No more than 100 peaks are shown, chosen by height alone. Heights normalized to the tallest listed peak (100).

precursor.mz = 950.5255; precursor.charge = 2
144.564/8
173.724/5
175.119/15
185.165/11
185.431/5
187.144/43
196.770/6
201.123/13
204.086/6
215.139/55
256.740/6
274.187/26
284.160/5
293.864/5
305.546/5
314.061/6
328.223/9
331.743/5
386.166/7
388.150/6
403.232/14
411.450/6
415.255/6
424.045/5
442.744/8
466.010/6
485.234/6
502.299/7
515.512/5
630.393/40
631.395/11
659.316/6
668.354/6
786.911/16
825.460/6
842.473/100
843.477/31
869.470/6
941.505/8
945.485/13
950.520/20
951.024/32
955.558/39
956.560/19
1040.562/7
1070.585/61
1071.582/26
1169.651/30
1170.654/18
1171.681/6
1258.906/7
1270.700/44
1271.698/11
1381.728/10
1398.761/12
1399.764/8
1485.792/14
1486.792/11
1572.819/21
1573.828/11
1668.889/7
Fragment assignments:
* 175.119 = y1
* 187.144 = a2
* 201.123 = internal LS
* 215.139 = b2
* 274.187 = y2
* 328.223 = b3
* 403.232 = y3
* 415.255 = b4
* 502.299 = y4
* 630.393 = y5
* 631.395 = y5 13C
* 786.911 = y14++
* 842.473 = y7
* 843.477 = y7 13C
* 945.485 = b9
* 950.520 = parent++
* 951.024 = parent++ 13C
* 955.558 = y8
* 956.560 = y8 13C
* 1040.562 = b10-H2O
* 1070.585 = y9
* 1071.582 = y9 13C
* 1169.651 = y10
* 1170.654 = y10 13C
* 1270.700 = y11
* 1271.698 = y11 13C
* 1381.728 = b13-NH3
* 1485.792 = y13
* 1486.792 = y13 13C
* 1572.819 = y14
* 1573.828 = y14 13C
* 1668.889 = y15-NH3
Top candidate: TILSSQTVDIPDKVEVR
Reliability: 0.99
Other contenders: nothing close
Modifications: none
Formula: C82H142N22O29
Monoisotopic mass: 1899.0313 Da
Taxon: Dicentrarchus labrax
Observed mass: 1899.036 Da

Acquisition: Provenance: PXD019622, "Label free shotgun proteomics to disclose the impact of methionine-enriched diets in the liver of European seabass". The specimen is from Dicentrarchus labrax. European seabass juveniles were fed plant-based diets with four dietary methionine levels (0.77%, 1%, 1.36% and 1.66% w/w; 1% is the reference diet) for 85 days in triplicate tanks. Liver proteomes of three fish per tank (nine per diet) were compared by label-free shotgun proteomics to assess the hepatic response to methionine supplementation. The enzyme used for digestion was trypsin. Which instrument? Q Exactive.